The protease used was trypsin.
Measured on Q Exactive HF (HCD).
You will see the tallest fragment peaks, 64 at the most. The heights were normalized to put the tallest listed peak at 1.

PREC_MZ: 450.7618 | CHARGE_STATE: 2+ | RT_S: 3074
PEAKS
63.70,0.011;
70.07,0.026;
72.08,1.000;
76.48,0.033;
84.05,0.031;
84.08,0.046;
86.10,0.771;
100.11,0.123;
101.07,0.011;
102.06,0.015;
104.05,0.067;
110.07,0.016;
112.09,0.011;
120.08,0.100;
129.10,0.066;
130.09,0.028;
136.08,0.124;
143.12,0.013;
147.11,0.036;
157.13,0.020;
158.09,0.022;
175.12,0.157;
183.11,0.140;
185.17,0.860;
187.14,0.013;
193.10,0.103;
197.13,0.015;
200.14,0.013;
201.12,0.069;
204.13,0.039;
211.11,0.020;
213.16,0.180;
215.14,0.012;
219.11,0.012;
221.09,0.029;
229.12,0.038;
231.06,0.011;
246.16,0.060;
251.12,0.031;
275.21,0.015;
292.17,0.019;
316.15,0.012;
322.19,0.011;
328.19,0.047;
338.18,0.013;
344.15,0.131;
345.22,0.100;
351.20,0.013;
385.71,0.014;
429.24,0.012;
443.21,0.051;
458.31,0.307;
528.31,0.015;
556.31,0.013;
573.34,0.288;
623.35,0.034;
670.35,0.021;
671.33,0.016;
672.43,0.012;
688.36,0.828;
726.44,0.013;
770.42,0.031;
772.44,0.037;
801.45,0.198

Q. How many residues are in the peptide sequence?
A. 8 amino acid residues.

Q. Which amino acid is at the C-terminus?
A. Arginine (R).

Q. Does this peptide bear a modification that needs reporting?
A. None to report.

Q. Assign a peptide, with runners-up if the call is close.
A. VLDDLVAR
ID confidence: 99%

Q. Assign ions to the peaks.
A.
72.08: imm V
86.10: imm L/I
112.09: imm R-NH3
158.09: y1-NH3
175.12: y1
185.17: a2
201.12: internal LD-CO
213.16: b2
229.12: internal LD
231.06: internal DD
246.16: y2
344.15: internal LDD
345.22: y3
443.21: b4
458.31: y4
573.34: y5
670.35: y6-H2O
688.36: y6
801.45: y7

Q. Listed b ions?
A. b2 and b4.

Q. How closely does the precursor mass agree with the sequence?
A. Calculated m/z: 450.7611; error: +1.6 ppm.